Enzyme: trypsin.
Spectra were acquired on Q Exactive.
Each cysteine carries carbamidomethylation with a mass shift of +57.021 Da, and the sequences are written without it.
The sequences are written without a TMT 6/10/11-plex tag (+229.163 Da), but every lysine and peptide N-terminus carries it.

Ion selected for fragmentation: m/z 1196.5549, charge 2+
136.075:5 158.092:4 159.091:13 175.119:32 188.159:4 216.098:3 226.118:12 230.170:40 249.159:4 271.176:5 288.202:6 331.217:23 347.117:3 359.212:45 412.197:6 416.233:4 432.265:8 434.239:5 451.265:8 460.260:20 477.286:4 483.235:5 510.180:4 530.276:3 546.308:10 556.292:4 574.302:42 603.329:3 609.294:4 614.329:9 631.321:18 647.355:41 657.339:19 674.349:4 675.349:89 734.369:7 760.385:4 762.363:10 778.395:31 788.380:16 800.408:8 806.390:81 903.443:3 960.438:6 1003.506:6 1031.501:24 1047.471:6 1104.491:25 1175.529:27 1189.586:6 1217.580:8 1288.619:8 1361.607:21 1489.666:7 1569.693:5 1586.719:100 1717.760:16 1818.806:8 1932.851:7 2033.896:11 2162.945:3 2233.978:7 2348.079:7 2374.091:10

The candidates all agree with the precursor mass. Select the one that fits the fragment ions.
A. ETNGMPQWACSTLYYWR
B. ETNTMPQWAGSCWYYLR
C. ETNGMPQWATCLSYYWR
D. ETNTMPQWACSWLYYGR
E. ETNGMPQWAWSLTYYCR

B, sequence ETNTMPQWAGSCWYYLR.

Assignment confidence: 99%
Peak identities: y(12)+ 1586.719, b(4)+ 675.349, b(5)+ 806.390, b(1)+ 359.212, b(3)+ 574.302, a(4)+ 647.355, whole tag 230.170, y(1)+ 175.119, a(5)+ 778.395, y(9)+ 1175.529, y(8)+ 1104.491, b(7)+ 1031.501, a(1)+ 331.217, y(10)+ 1361.607, b(2)+ 460.260, b(4)-H2O+ 657.339, b(5)-H2O+ 788.380, y(13)+ 1717.760, Imm-W 159.091, internal PQ 226.118, y(16)+ 2033.896, a(3)+ 546.308, y(4)+ 614.329, y(3)+ 451.265, a(2)+ 432.265, y(5)+ 800.408, y(14)+ 1818.806, b(8)+ 1217.580, b(9)+ 1288.619, y(15)+ 1932.851, y(11)+ 1489.666, a(8)+ 1189.586, y(2)+ 288.202, y(6)+ 960.438, a(7)+ 1003.506, internal PQW 412.197, y(7)+ 1047.471, y(12)-NH3+ 1569.693, y(3)-NH3+ 434.239, y(2)-NH3+ 271.176, internal PQWA 483.235, Imm-Y 136.075, y(1)-NH3+ 158.092, b(3)-H2O+ 556.292, internal CWY 510.180, b(6)+ 903.443, internal CW 347.117, internal TN 216.098